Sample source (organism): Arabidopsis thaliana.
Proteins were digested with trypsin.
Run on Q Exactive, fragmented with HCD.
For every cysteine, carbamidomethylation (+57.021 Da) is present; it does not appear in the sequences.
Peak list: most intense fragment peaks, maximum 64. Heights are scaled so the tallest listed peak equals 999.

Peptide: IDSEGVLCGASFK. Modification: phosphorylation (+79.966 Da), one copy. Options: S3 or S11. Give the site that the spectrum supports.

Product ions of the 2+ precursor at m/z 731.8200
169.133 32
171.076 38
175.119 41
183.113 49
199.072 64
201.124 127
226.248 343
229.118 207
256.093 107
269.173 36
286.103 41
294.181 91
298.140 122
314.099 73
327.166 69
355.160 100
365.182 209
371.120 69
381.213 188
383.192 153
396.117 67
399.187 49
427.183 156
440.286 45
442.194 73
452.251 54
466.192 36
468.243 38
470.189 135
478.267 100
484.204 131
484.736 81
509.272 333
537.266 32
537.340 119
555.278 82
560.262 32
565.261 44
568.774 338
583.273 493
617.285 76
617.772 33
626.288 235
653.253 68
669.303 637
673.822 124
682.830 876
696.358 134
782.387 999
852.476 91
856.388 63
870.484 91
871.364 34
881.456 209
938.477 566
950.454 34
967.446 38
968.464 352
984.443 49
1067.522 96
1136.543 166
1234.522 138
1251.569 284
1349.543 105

The site of modification is S3; the peptide is IDS(ph)EGVLCGASFK. The observation of y6 at 669.303, y7 at 782.387 and y9 at 938.477 is consistent with S3 and inconsistent with S11.

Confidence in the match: confident
Marked peaks:
201.124  a2
229.118  b2
294.181  y2
298.140  b3-H3PO4
381.213  y3
396.117  b3
427.183  b4-H3PO4
452.251  y4
484.204  b5-H3PO4
509.272  y5
568.774  y11-H3PO4^2
583.273  b6-H3PO4
626.288  y12-H3PO4^2
669.303  y6
682.830  parent-H3PO4^2
696.358  b7-H3PO4
782.387  y7
856.388  b8-H3PO4
881.456  y8
938.477  y9
984.443  b10-H3PO4
1067.522  y10
1136.543  y11-H3PO4
1234.522  y11
1251.569  y12-H3PO4
1349.543  y12